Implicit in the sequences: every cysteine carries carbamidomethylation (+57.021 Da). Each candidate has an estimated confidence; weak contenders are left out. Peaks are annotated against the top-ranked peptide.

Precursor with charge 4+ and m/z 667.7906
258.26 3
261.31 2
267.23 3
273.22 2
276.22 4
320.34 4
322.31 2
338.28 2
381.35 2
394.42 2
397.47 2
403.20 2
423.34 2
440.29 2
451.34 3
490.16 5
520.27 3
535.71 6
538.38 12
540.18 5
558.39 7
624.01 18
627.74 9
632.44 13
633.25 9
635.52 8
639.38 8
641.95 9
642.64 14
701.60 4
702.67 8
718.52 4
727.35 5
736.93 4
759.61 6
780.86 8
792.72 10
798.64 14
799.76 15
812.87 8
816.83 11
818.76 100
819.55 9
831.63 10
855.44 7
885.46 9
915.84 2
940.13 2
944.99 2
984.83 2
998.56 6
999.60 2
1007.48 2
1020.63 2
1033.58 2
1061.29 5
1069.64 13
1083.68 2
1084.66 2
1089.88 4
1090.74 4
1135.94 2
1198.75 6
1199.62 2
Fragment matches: 258.26 y2-H2O, 276.22 y2, 558.39 y10^2+, 641.95 y17^3+, 702.67 y13^2+, 727.35 b7-H2O, 798.64 b22^3+, 799.76 y21^3+, 816.83 y15^2+, 818.76 y22^3+, 1198.75 y21^2+
Putative peptide: NTGGWNDYKNN(deam)NSSNWGGGRPDEK [0.35] or NTGGWNDYKN(deam)NNSSNWGGGRPDEK [0.30] or NTGGWNDYKNNN(deam)SSNWGGGRPDEK [0.15] or NTGGWNDYKNNNSSN(deam)WGGGRPDEK [0.05]
Localization is not certain.
Species: Homo sapiens

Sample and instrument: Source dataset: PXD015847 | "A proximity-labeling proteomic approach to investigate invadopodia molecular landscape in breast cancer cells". Sampled organism(s): Homo sapiens. Sample conditions: strain: MDA-MB-231; material: cells; extract: avidin pulldown of biotinylated proteins. Digested with trypsin. Run on LTQ Orbitrap Velos. MS2 resolution: low (0.5 m/z tolerance).